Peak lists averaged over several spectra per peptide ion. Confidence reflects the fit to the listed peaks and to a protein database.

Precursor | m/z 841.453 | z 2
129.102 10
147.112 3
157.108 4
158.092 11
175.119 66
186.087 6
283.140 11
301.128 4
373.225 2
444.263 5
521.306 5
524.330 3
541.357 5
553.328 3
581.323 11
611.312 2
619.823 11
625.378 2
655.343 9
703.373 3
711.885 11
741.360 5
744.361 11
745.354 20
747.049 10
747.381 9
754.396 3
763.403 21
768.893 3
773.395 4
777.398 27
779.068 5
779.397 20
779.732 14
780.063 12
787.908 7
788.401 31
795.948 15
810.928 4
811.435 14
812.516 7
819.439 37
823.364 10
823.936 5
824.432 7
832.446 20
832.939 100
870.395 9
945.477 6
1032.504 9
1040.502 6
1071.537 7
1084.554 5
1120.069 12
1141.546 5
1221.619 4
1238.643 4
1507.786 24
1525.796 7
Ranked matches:
  KMLAHC[Carbamidomethyl]EAVTPIRR	secure, 99%
Modified residues: carbamidomethylation on C6; Formula: C71H124N24O19S2; Share of listed intensity explained: 49%; Cleavages seen: 10 of 13; Protein's organism: Escherichia coli
Peaks accounted for: {"157.108": "y1-H2O", "158.092": "y1-NH3", "175.119": "y1", "373.225": "b3", "444.263": "b4", "524.330": "y4-NH3", "541.357": "y4", "553.328": "a5", "581.323": "b5", "625.378": "y5-NH3", "655.343": "y11++", "703.373": "y12-NH3++", "711.885": "y12++", "741.360": "b6", "754.396": "b13++", "768.893": "y13-NH3++", "777.398": "y13++", "812.516": "y7", "832.446": "precursor-H2O++", "832.939": "precursor-NH3++", "870.395": "b7", "1040.502": "b9", "1084.554": "y9-NH3", "1141.546": "b10", "1507.786": "b13"}

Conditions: The analysed material came from Escherichia coli. The fragmentation method was HCD.